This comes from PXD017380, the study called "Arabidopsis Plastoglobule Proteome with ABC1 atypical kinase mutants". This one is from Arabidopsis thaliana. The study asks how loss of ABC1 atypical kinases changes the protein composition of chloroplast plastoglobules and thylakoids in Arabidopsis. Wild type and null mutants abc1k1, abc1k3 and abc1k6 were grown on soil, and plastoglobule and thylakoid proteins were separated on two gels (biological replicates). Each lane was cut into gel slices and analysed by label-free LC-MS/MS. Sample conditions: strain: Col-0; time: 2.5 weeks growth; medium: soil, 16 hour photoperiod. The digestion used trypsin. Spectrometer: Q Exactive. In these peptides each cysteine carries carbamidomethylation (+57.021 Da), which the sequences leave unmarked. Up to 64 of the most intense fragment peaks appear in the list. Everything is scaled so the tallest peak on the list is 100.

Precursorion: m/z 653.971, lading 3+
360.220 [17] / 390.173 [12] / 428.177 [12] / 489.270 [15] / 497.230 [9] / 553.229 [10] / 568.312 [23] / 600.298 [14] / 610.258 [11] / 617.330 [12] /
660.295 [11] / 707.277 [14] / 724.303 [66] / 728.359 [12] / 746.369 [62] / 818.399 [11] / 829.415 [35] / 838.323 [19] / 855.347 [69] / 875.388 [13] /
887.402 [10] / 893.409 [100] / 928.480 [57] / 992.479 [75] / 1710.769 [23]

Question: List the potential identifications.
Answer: LM(ox)EYGNMLVM(ox)EQENVK
Chance of being right: 99%

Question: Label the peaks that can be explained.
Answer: 390.173 -> b3, 489.270 -> y4, 600.298 -> y5-NH3, 610.258 -> b5, 617.330 -> y5, 707.277 -> b6-NH3, 724.303 -> b6, 728.359 -> y6-H2O, 746.369 -> y6, 829.415 -> y7-CH4SO, 838.323 -> b7-NH3, 855.347 -> b7, 893.409 -> y7, 928.480 -> y8-CH4SO, 992.479 -> y8

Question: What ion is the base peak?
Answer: m/z: 893.409 | Ion: y7 | Description: the last 7 residues (MEQENVK), charge 1+

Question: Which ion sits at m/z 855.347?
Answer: The signal at m/z 855.347 corresponds to b7, namely the first 7 residues (LMEYGNM), charge 1+.

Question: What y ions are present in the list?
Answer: y4, y5, y6, y7 and y8.

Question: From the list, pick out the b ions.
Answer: b3, b5, b6 and b7.